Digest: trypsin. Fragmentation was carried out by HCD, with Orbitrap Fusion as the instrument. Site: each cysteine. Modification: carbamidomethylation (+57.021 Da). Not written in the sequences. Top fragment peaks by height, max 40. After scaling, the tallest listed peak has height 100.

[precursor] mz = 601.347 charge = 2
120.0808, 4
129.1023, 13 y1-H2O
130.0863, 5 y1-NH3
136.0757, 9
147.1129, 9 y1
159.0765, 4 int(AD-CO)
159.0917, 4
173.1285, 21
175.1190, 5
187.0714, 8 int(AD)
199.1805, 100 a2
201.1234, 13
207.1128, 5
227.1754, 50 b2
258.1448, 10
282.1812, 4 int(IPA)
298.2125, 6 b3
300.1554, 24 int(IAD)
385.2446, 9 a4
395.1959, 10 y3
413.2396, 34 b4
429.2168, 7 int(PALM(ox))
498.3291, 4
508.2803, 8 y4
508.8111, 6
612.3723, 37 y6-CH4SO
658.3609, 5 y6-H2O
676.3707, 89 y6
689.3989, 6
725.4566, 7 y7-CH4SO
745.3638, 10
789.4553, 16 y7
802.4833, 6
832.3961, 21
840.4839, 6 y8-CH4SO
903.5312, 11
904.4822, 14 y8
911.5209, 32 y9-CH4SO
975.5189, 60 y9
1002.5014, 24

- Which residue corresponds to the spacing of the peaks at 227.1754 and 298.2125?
  Between the peaks lies a gap of 71.0371, matching alanine (A), for which the residue mass is 71.0371.

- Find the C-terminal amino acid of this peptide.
  K, lysine.

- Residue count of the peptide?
  11 residues long.

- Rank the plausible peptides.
  IIADIPALM(ox)TK
Posterior probability: 99%
Probable second peptide in the scan: SIGLSGWTPER (2+, m/z 601.81): y1 175.1190, b2 201.1234, b3 258.1448, y6 745.3638, y7 832.3961, y9 1002.5014